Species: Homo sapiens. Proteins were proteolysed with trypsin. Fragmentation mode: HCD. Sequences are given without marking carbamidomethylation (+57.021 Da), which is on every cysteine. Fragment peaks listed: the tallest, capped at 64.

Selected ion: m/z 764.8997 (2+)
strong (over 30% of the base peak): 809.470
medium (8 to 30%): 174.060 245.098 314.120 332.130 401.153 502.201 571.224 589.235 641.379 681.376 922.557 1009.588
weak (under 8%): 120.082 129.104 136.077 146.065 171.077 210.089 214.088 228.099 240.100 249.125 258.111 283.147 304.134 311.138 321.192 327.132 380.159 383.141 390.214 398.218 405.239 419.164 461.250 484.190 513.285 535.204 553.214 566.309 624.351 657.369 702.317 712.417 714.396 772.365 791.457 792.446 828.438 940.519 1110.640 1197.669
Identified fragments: 641.379 is y6; 712.417 is y7; 809.470 is y8; 405.239 is y8 2+; 922.557 is y9; 1009.588 is y10; 1110.640 is y11; 1197.669 is y12; 174.060 is b1; 245.098 is b2; 332.130 is b3; 419.164 is b4; 129.104 is y1-H2O; 624.351 is y6-NH3; 791.457 is y8-H2O; 792.446 is y8-NH3; 314.120 is b3-H2O; 401.153 is b4-H2O; 502.201 is b5-H2O; 589.235 is b6-H2O; 702.317 is b7-H2O; 146.065 is a1; 304.134 is a3; 398.218 is internal-PGSR; 566.309 is internal-PAPGSR
Candidate: (ac)-MASSTSLPAPGSRPK - 99%
Molecular formula: C64H109N19O22S
Theoretical neutral mass: 1527.7715 Da
Precursor mass error: +8.7 ppm
Explained intensity: 73%
Taxon: Homo sapiens
Measured neutral mass: 1527.785 Da